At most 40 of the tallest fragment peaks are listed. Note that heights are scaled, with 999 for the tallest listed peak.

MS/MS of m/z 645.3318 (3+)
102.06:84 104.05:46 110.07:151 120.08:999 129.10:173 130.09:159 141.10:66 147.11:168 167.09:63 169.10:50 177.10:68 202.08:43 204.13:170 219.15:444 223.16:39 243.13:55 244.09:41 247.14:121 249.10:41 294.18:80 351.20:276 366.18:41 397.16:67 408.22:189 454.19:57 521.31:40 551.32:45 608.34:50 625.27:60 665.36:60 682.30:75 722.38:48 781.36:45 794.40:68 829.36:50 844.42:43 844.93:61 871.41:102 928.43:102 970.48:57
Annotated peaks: [(147.11, "y1"), (294.18, "y2"), (351.20, "y3"), (551.32, "y5"), (665.36, "y6"), (794.40, "y7"), (844.42, "y14++"), (247.14, "b2"), (928.43, "b7"), (129.10, "y1-H2O"), (130.09, "y1-NH3"), (219.15, "a2"), (202.08, "internal NS"), (243.13, "internal LE"), (244.09, "internal EN"), (454.19, "internal MQH(+57.02)"), (102.06, "imm. E"), (104.05, "imm. M"), (110.07, "imm. H"), (120.08, "imm. F"), (844.93, "y14++ isotope")]
Possible identities:
#1 VFMQH(+57.02)IDVLENSLGFK, probability 0.60

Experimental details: Organism of origin: Rattus norvegicus. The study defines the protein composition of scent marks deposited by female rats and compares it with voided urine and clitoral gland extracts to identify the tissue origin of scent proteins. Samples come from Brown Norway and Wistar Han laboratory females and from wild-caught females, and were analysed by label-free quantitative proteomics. The sample: method: nanoLC-MS/MS, data-dependent acquisition, label-free. Protease for the digest: trypsin.